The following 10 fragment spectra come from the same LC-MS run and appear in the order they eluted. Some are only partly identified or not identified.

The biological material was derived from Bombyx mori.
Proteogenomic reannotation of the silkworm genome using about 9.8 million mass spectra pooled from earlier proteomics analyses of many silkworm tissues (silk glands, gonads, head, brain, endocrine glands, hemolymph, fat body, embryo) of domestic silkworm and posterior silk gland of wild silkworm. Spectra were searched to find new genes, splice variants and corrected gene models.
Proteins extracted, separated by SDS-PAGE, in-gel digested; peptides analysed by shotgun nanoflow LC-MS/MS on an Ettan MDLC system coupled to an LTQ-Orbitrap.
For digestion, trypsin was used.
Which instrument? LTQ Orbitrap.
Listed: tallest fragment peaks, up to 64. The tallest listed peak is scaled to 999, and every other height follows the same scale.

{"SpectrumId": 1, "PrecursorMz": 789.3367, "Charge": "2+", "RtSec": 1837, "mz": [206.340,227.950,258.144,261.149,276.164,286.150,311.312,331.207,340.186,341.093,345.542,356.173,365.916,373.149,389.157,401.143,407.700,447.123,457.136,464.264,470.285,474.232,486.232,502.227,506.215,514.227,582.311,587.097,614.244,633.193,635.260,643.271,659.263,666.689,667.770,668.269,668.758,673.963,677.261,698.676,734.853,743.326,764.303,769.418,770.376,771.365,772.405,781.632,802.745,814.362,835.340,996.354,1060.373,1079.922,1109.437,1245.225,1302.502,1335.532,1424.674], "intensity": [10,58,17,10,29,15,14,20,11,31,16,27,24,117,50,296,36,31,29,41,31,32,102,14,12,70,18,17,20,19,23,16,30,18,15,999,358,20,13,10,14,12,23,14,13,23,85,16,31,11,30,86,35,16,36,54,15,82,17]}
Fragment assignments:
| m/z | ion |
|---|---|
| 276.164 | y2 |
| 506.215 | y4 |
| 635.260 | y5 |
| 764.303 | y6 |
| 835.340 | y7 |
| 996.354 | y8 |
| 1109.437 | y9 |
| 1335.532 | y11 |
| 668.269 | y11++ |
| 340.186 | b3 |
| 582.311 | b5 |
| 743.326 | b6 |
| 814.362 | b7 |
| 1302.502 | b11 |
| 659.263 | y11-H2O++ |
Candidate: IQ[+0.9840]PQ[+0.9840]IC[+58.0055]AEEDDTR - 0.90

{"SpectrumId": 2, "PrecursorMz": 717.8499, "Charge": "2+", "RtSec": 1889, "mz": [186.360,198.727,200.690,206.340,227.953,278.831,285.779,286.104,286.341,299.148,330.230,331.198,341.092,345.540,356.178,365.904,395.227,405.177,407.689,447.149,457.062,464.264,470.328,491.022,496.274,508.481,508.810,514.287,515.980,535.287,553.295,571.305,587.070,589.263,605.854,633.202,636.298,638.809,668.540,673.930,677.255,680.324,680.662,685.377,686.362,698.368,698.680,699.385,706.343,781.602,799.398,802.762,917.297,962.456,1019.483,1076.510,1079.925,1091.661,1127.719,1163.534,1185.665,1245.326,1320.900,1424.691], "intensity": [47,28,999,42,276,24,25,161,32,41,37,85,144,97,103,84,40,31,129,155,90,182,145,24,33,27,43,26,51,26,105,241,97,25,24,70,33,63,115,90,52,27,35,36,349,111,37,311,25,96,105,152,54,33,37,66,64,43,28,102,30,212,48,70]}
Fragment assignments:
| m/z | ion |
|---|---|
| 395.227 | y3 |
| 799.398 | y7 |
| 962.456 | y8 |
| 1019.483 | y9 |
| 1076.510 | y10 |
| 1163.534 | y11 |
| 638.809 | y12++ |
| 636.298 | b7 |
Candidate: SAISGGYGTM(+15.99)VFTK - 0.90
PTMs: oxidation on M10
Bond coverage: 7 of 13
Peptide ends: one end was not made by the enzyme

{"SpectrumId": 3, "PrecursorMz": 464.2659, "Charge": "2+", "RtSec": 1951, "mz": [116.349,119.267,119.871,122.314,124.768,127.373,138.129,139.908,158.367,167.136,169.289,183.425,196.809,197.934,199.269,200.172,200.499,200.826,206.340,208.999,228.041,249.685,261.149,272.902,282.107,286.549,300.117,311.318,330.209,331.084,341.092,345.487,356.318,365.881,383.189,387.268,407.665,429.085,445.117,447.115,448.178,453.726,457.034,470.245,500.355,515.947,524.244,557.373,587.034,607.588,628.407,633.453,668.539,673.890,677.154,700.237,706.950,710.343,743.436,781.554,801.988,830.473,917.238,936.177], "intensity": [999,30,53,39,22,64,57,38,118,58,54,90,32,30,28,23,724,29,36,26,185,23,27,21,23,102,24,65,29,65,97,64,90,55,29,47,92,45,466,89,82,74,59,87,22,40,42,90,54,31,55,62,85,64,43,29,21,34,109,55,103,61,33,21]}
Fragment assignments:
| m/z | ion |
|---|---|
| 387.268 | y3 |
| 500.355 | y4 |
| 557.373 | y5 |
| 628.407 | y6 |
| 743.436 | y7 |
| 830.473 | y8 |
| 300.117 | b3 |
| 282.107 | b3-H2O |
Candidate: PSDAGIVIR - 0.90
PTMs: none
Bond coverage: 6 of 8
Peptide ends: one end was not made by the enzyme

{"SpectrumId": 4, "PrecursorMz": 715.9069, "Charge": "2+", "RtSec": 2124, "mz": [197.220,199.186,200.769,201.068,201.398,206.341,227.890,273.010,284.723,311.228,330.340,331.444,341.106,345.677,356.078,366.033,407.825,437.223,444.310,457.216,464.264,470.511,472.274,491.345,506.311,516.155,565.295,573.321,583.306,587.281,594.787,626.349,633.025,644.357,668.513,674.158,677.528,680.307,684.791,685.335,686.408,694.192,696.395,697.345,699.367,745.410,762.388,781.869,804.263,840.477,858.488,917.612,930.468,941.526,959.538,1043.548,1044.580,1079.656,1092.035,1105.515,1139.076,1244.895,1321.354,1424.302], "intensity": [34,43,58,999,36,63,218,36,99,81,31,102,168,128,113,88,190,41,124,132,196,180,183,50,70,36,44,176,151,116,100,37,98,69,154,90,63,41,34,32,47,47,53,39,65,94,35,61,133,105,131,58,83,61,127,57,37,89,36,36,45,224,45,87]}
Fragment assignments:
| m/z | ion |
|---|---|
| 472.274 | y4 |
| 644.357 | y6 |
| 745.410 | y7 |
| 573.321 | b6 |
| 686.408 | b7 |
| 858.488 | b9 |
| 959.538 | b10 |
| 626.349 | y6-H2O |
| 840.477 | b9-H2O |
| 941.526 | b10-H2O |
Candidate: AVTTSLITATPDLK - 0.85; another sequence or form - 0.15
PTMs: none
Bond coverage: 5 of 13
Peptide ends: one end was not made by the enzyme

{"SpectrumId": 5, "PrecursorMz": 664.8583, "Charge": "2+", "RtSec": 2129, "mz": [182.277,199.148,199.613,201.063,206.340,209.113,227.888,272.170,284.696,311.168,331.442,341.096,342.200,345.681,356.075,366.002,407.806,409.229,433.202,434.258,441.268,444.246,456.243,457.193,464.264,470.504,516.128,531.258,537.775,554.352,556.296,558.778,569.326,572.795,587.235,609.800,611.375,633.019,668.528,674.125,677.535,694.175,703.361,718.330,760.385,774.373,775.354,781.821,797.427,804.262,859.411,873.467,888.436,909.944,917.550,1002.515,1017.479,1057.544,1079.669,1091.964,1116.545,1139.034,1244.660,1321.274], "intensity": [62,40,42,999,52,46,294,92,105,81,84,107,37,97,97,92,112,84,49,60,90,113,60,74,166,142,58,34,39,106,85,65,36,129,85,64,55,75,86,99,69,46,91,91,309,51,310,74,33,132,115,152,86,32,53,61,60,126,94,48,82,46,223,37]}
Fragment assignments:
| m/z | ion |
|---|---|
| 272.170 | y2 |
| 409.229 | y3 |
| 556.296 | y4 |
| 703.361 | y5 |
| 760.385 | y6 |
| 873.467 | y7 |
| 1002.515 | y8 |
| 572.795 | y10++ |
| 456.243 | b5 |
| 569.326 | b6 |
| 1057.544 | b10 |
Candidate: AIAAEIGFFHPR - 0.99
PTMs: none
Bond coverage: 8 of 11
Peptide ends: one end was not made by the enzyme

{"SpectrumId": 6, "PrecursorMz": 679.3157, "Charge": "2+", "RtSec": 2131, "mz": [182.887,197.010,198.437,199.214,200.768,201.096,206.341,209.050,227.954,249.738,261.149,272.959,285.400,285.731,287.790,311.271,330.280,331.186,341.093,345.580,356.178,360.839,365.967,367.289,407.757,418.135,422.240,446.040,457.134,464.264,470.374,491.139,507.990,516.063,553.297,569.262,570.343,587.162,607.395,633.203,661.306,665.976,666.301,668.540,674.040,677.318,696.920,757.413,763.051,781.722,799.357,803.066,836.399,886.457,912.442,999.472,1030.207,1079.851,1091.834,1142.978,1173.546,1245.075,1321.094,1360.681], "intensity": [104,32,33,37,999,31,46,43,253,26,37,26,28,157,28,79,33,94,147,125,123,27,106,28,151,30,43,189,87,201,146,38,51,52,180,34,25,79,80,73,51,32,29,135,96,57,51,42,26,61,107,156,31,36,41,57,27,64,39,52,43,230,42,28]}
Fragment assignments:
| m/z | ion |
|---|---|
| 422.240 | y4 |
| 799.357 | y7 |
| 912.442 | y8 |
| 999.472 | y9 |
| 1173.546 | y11 |
Candidate: SPSSSLDFN(+0.98)AGFK - 0.75; another sequence or form - 0.25

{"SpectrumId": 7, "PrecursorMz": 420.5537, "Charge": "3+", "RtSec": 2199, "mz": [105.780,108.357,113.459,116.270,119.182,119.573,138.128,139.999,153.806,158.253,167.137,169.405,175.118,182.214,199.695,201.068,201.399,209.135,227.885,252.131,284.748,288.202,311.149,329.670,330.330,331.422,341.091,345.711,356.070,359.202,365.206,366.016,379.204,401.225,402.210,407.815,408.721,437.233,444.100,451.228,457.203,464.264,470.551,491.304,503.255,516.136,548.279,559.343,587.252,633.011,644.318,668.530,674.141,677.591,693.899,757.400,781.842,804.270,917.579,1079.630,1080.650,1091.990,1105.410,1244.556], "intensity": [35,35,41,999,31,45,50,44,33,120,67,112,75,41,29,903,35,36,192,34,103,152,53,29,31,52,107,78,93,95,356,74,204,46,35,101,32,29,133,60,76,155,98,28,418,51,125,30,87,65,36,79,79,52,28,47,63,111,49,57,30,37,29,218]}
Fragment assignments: -
Candidate: none found

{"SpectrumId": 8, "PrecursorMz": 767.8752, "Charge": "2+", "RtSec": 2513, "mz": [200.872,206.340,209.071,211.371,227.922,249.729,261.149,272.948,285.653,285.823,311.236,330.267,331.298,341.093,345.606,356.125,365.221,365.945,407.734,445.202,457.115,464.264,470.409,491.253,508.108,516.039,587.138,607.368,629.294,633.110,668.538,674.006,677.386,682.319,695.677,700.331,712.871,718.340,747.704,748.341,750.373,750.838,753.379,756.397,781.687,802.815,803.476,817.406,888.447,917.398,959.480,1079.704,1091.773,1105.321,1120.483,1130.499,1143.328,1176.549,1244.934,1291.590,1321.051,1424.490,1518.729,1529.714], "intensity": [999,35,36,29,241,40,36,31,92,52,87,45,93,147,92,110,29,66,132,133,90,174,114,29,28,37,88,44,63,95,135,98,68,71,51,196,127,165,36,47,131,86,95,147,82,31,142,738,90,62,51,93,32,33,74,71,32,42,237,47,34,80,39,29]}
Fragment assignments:
| m/z | ion |
|---|---|
| 817.406 | y7 |
| 888.447 | y8 |
| 959.480 | y9 |
| 1120.483 | y10 |
| 718.340 | b7 |
| 1176.549 | b11 |
| 1291.590 | b12 |
| 629.294 | b6-H2O |
| 700.331 | b7-H2O |
Candidate: SLTLC[+58.0055]AAPPTYDPK - 0.65; another sequence or form - 0.35

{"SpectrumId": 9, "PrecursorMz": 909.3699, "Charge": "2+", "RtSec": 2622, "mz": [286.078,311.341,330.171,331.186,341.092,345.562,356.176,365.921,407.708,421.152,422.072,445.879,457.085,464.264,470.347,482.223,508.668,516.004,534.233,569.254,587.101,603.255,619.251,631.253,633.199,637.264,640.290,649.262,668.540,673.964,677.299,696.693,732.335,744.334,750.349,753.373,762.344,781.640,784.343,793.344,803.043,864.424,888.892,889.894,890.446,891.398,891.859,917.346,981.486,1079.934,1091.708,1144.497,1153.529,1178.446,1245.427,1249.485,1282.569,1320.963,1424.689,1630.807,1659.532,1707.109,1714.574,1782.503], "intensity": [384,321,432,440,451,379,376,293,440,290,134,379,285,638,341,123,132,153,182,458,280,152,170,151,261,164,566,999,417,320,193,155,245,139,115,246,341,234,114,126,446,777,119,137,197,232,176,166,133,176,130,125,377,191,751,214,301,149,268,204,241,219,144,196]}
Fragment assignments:
| m/z | ion |
|---|---|
| 482.223 | y4 |
| 569.254 | y5 |
| 640.290 | y6 |
| 753.373 | y7 |
| 981.486 | y9 |
| 1153.529 | y11 |
| 1282.569 | y12 |
| 793.344 | y15++ |
| 1178.446 | b11 |
| 1249.485 | b12 |
| 784.343 | y15-H2O++ |
Candidate: C[+58.0055]ASSEQ[+0.9840]GDN[+0.9840]LLASYGDK - 0.90

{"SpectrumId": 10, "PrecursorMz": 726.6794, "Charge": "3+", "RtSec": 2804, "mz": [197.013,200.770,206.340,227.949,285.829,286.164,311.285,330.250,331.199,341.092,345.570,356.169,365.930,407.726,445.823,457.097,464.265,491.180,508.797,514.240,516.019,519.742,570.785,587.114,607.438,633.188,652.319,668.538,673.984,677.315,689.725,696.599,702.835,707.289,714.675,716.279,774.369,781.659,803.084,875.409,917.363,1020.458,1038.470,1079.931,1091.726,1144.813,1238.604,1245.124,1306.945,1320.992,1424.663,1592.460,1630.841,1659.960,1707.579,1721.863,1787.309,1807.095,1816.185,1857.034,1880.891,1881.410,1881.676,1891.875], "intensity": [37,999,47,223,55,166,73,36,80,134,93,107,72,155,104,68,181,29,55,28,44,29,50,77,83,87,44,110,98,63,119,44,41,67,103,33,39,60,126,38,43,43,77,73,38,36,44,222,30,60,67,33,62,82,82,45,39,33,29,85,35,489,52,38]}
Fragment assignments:
| m/z | ion |
|---|---|
| 774.369 | y6 |
| 875.409 | y7 |
| 1038.470 | y8 |
| 519.742 | y8++ |
| 514.240 | b10++ |
| 570.785 | b11++ |
| 652.319 | b12++ |
| 702.835 | b13++ |
| 331.199 | y3-H2O |
| 1020.458 | y8-H2O |
Candidate: HVVYLGGQ(+0.98)DGIYTFDYTTK - 0.40; another sequence or form - 0.60